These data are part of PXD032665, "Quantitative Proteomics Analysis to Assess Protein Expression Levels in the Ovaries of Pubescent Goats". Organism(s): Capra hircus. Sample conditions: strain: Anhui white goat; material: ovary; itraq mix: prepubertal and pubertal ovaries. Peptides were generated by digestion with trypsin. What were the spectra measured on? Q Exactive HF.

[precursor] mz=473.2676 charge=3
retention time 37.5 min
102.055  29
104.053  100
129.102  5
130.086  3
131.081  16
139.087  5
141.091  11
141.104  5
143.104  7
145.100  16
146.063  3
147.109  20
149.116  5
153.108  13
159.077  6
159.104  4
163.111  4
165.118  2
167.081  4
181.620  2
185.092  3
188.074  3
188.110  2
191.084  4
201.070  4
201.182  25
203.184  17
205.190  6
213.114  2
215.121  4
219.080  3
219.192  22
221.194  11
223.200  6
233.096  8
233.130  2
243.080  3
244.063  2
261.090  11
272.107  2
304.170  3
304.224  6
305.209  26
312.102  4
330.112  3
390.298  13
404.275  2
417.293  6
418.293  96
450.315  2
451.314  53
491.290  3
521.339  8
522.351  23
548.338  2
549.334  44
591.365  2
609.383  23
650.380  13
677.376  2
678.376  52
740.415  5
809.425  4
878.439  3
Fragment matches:
104.053  imm(M)
418.293  b1
451.314  y1
678.376  b3
549.334  b2
102.055  imm(E)
305.209  cleaved tag
522.351  y2
609.383  y3
131.081  SA-CO internal
390.298  a1
650.380  a3
261.090  ME internal
233.096  ME-CO internal
521.339  a2
159.077  SA internal
740.415  y4
191.084  MS-CO internal
201.070  MS-H2O internal
878.439  b5-H2O
243.080  ME-H2O internal
219.080  MS internal
Putative peptide: [iTRAQ8plex]-IMEMSAK[iTRAQ8plex] [near certain, 99%]
Elemental formula: C47[13C]14H108N14[15N]2O17S2 | Theoretical neutral mass: 1416.7930 Da | Precursor error: -8.5 ppm | Backbone bonds with an ion: 6 of 6 | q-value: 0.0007 | Protein: 4-trimethylaminobutyraldehyde dehydrogenase (ALDH9A1, A0A8C2QRR7) | Taxon: Capra hircus | Stretches of unproven order: none